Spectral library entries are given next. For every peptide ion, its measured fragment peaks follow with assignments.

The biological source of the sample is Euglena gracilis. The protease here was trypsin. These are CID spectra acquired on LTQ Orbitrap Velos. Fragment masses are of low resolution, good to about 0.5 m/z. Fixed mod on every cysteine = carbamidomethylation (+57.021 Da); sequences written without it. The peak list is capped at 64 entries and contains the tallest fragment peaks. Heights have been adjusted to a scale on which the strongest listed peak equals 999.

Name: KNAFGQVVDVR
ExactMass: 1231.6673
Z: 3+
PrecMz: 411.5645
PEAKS
746.40(44) = b7 M+1
745.41(223) = b7
658.34(75)
647.33(57) = b6 M+1
646.37(363) = b6
588.44(64) = y5 M+1
587.38(214) = y5
578.52(39)
577.50(39)
560.52(51)
559.50(58)
547.47(56)
546.37(147)
545.35(731)
537.29(52)
535.27(62)
528.35(47)
527.34(115)
523.08(51)
522.26(50)
518.30(64)
517.49(137)
508.51(56)
494.99(40)
489.42(101) = y4 M+1
488.30(999) = y4
486.89(125)
486.07(291)
480.42(55) = b9++
477.60(39)
471.50(57)
461.30(82) = b4
458.31(41)
422.69(35)
389.18(101) = y3
380.16(36)
379.53(37)
378.45(79)
377.54(111)
373.25(570) = b7++
366.35(37)
365.27(47)
364.60(202)
359.29(324)
355.90(83)
350.75(96)
323.80(160) = b6++
315.24(51)
309.67(42)
294.22(131) = y5++
278.19(41)
277.18(253)
274.18(354) = y2
261.23(49)
250.20(40)
249.17(382)
245.20(57)
244.53(240)
243.36(41)
233.14(65)
215.10(44)
175.22(36) = y1
136.01(60)
129.13(40)
Estimated probability: 0.99

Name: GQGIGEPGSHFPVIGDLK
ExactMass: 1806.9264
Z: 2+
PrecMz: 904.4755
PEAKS
1549.87(168) = b16 M+1
1548.79(266) = b16
1453.93(95) = y14 M+1
1452.85(141) = y14
1438.89(196)
1437.89(191)
1412.66(128)
1411.82(177)
1377.88(86) = b14 M+1
1376.84(141) = b14
1268.86(186)
1267.75(601) = y12 M+1
1266.76(999) = y12
1249.78(91)
1241.78(189)
1206.93(70)
1171.74(120)
1170.80(196)
1170.11(88)
1141.56(103)
1125.64(99)
1100.70(112)
1099.67(208)
1068.63(205) = b11 M+1
1067.61(323) = b11
1054.64(110)
1029.68(132)
1028.70(218)
1026.55(105)
1025.65(122) = y9
1007.55(138)
958.55(89)
957.56(167)
925.50(262)
870.53(90)
869.66(263)
867.48(92)
866.34(70)
855.81(116)
851.61(76)
848.12(355)
831.81(93)
812.13(333) = y16++
805.61(96)
799.65(348)
796.74(94)
784.12(102)
783.36(206) = b9
782.48(93)
780.44(125)
758.51(87)
742.50(204) = y7 M+1
741.47(439) = y7
739.41(134)
738.58(72)
727.11(111) = y14++
689.43(84)
638.35(235)
634.08(142) = y12++
596.37(92)
524.29(158) = b6-H2O
507.33(81)
432.32(94) = y4
374.31(106)
Estimated probability: 0.99